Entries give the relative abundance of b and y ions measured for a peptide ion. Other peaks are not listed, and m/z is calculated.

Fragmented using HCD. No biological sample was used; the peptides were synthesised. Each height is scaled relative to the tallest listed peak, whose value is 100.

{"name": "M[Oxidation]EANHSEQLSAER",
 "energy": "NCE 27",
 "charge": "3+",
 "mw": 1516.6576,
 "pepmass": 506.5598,
 "mz_array": [175.119, 231.619, 277.085, 288.161, 300.116, 304.162, 343.632, 348.122, 352.190, 375.199, 408.153, 462.231, 472.182, 528.757, 575.315, 585.779, 599.224, 621.297, 685.818, 703.373, 815.299, 832.416, 919.448, 943.357],
 "intensity_array": [9, 6, 9, 6, 4, 6, 6, 4, 2, 20, 9, 100, 28, 13, 48, 13, 4, 50, 22, 22, 7, 11, 11, 13],
 "label": ["y1", "y4^2+", "b2", "y5^2+", "b5^2+", "y2", "b6^2+", "b3", "y6^2+", "y3", "b7^2+", "y4", "b8^2+", "y9^2+", "y5", "y10^2+", "b5", "y11^2+", "y12^2+", "y6", "b7", "y7", "y8", "b8"]}

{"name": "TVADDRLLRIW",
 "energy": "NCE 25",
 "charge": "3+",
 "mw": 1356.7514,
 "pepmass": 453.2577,
 "mz_array": [201.123, 428.779, 486.293, 543.806, 579.325, 628.859],
 "intensity_array": [6, 2, 16, 3, 100, 12],
 "label": ["b2", "y6^2+", "y7^2+", "y8^2+", "y9^2+", "y10^2+"]}

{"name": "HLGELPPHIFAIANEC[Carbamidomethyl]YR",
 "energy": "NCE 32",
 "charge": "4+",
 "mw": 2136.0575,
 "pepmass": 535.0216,
 "mz_array": [175.119, 219.111, 251.150, 324.179, 338.182, 372.706, 437.214, 441.235, 497.777, 498.213, 550.298, 571.311, 606.830, 627.255, 647.351, 663.372, 698.890, 741.298, 744.404, 755.912, 812.336, 820.433, 881.463],
 "intensity_array": [20, 1, 28, 5, 20, 1, 6, 68, 43, 30, 16, 56, 100, 25, 2, 24, 6, 33, 6, 2, 14, 2, 7],
 "label": ["y1", "b4^2+", "b2", "b6^2+", "y2", "b7^2+", "b4", "b8^2+", "b9^2+", "y3", "b5", "b10^2+", "b11^2+", "y4", "b6", "b12^2+", "b13^2+", "y5", "b7", "b14^2+", "y6", "b15^2+", "b8"]}

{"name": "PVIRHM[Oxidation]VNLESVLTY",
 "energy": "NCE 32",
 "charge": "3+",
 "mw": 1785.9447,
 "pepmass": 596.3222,
 "mz_array": [182.081, 197.128, 283.129, 375.708, 396.213, 425.242, 466.314, 482.263, 538.805, 603.327, 646.843, 696.377, 750.408, 752.919, 849.476, 963.519, 1205.646, 1391.746],
 "intensity_array": [93, 8, 66, 5, 1, 3, 3, 23, 26, 61, 100, 26, 7, 12, 4, 3, 1, 1],
 "label": ["y1", "b2", "y2", "b6^2+", "y3", "b7^2+", "b4", "b8^2+", "b9^2+", "b10^2+", "b11^2+", "b12^2+", "b6", "b13^2+", "b7", "b8", "b10", "b12"]}